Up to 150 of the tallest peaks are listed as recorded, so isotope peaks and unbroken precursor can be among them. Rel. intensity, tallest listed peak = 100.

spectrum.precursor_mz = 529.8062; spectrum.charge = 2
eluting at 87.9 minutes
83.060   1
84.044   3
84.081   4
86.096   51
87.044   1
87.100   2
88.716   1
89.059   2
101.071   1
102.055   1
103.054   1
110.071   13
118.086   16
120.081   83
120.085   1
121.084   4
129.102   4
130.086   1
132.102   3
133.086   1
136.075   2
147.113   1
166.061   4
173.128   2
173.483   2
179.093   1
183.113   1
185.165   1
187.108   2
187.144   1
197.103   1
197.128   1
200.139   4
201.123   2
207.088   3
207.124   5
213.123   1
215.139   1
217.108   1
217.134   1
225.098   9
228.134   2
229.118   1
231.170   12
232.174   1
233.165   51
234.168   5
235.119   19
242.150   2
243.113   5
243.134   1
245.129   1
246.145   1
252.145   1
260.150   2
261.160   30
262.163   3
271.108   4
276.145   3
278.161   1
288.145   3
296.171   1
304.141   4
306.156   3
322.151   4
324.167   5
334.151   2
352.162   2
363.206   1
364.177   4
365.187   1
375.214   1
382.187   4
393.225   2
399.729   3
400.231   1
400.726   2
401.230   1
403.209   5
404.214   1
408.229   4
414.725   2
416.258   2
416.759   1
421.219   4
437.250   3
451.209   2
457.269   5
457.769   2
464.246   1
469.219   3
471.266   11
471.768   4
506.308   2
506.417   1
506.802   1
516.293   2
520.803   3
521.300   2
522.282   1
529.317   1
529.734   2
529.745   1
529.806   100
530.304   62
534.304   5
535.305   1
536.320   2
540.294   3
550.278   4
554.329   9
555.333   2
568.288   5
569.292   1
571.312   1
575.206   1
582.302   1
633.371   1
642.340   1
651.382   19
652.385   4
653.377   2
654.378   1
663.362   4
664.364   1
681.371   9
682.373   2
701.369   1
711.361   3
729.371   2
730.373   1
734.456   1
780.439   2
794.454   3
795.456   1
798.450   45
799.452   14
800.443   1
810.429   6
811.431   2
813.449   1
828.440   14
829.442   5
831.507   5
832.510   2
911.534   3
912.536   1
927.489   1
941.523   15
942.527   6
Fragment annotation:
* 118.086 = y(1)
* 231.170 = y(2)
* 554.329 = y(5)
* 651.382 = y(6)
* 798.450 = y(7)
* 399.729 = y(7)(2+)
* 911.534 = y(8)
* 261.160 = b(2)
* 408.229 = b(3)
* 642.340 = b(5)
* 729.371 = b(6)
* 365.187 = b(6)(2+)
* 828.440 = b(7)
* 414.725 = b(7)(2+)
* 941.523 = b(8)
* 471.266 = b(8)(2+)
* 536.320 = y(5)-H2O
* 633.371 = y(6)-H2O
* 780.439 = y(7)-H2O
* 711.361 = b(6)-H2O
* 810.429 = b(7)-H2O
* 233.165 = a(2)
* 800.443 = a(7)
* 520.803 = precursor-H2O(2+)
* 529.806 = precursor(2+)
* 187.108 = internal SV
* 197.103 = internal HS-CO
* 207.088 = internal HS-H2O
* 207.124 = internal PH-CO
* 217.134 = internal FP-CO
* 225.098 = internal HS
* 235.119 = internal PH
* 245.129 = internal FP
* 304.141 = internal PHS-H2O
* 306.156 = internal HSV-H2O
* 322.151 = internal PHS
* 324.167 = internal HSV
* 382.187 = internal FPH
* 421.219 = internal PHSV
* 437.250 = internal HSVL
* 469.219 = internal FPHS
* 534.304 = internal PHSVL
* 86.096 = L/I immonium
* 110.071 = H immonium
* 120.081 = F immonium
* 87.100 = L/I immonium M+1
* 121.084 = F immonium M+1
* 232.174 = y(2) M+1
* 234.168 = a(2) M+1
* 262.163 = b(2) M+1
* 400.231 = y(7)(2+) M+1
* 471.768 = b(8)(2+) M+1
* 521.300 = precursor-H2O(2+) M+1
* 530.304 = precursor(2+) M+1
* 535.305 = internal PHSVL M+1
* 555.333 = y(5) M+1
* 652.385 = y(6) M+1
* 730.373 = b(6) M+1
* 799.452 = y(7) M+1
* 811.431 = b(7)-H2O M+1
* 829.442 = b(7) M+1
* 912.536 = y(8) M+1
* 942.527 = b(8) M+1
Top candidate: FLFPHSVLV (prob. 0.99)
Modified residues: none | Elemental formula: C54H79N11O11 | Theoretical neutral mass: 1057.5961 Da | Mass error: +1.7 ppm | Matched intensity: 80% | Backbone bonds with an ion: 8 of 8 | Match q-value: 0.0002 | Protein match: Transmembrane protein 106C (TMEM106C, Q9BVX2) | Residues whose order the peaks leave open: none

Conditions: Sample from Homo sapiens. Conditions of this sample: run type: fraction series; strain: SK-N-MC expressing HLA-A*02:01; material: cells; health: Ewing sarcoma; treatment: interferon gamma; dose: 100 IU/mL; time: 24 h; extract: HLA class I peptides (bb7.2 immunoprecipitation); fraction: 6. Note that the peptides were measured with no protease digestion. MS instrument: Orbitrap Fusion | fragmentation: HCD.